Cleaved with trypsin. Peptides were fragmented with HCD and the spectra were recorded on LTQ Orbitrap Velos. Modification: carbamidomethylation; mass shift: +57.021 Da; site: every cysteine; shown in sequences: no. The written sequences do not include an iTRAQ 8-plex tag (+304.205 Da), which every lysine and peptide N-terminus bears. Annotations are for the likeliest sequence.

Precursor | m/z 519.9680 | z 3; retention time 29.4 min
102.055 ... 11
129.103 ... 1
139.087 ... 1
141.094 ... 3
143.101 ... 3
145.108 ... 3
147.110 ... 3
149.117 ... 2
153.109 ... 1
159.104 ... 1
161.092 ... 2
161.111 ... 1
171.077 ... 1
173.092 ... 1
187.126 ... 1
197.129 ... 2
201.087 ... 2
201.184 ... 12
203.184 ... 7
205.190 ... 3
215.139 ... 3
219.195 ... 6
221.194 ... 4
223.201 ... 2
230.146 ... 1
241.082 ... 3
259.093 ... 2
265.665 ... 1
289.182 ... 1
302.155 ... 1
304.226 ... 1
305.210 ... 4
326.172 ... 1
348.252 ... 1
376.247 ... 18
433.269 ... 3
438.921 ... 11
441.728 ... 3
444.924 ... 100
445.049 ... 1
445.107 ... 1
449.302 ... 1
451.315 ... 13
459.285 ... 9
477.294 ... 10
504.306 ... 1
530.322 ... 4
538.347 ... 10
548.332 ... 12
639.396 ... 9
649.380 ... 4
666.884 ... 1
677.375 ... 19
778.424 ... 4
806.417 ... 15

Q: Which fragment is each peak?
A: 451.32 y1 +K; 538.35 y2 +S; 639.40 y3 +T; 376.25 b1 +A; 477.29 b2 +T; 548.33 b3 +A; 677.38 b4 +E; 806.42 b5 +E; 459.29 b2-H2O; 530.32 b3-H2O; 348.25 a1; 449.30 a2; 649.38 a4; 778.42 a5; 102.06 imm E; 305.21 cleaved tag

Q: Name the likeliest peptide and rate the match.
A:
* ATAEEITSK (99%)

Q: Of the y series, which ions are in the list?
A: y1, y2 and y3.

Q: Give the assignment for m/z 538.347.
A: m/z 538.347 = y2; the last 2 residues (SK), charge 1+.